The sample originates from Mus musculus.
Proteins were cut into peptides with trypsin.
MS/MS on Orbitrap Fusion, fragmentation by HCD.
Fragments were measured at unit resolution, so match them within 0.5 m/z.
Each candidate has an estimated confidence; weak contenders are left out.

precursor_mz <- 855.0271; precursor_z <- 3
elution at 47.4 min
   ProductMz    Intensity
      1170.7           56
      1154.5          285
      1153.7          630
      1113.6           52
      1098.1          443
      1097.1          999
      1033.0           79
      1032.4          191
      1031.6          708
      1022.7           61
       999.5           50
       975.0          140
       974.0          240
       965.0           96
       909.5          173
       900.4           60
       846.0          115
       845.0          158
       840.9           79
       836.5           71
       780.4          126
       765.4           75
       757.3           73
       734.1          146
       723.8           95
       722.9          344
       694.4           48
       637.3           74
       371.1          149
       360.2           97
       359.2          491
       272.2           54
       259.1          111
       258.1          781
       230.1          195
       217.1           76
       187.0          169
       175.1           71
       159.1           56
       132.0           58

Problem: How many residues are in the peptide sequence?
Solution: It has 23 residues.

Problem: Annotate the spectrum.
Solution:
- 159.1: immonium W
- 175.1: y1
- 230.1: a2
- 258.1: b2
- 359.2: y3
- 360.2: y3 iso1
- 371.1: b3
- 694.4: y13^2
- 722.9: y14^2
- 780.4: y15^2
- 845.0: y16^2
- 900.4: y17-18^2
- 909.5: y17^2
- 965.0: y18-18^2
- 974.0: y18^2
- 1031.6: y19^2
- 1097.1: y20^2
- 1153.7: y21^2

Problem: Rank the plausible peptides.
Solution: AWIMDEEEDGEEEGAGGRQDPSR - 0.99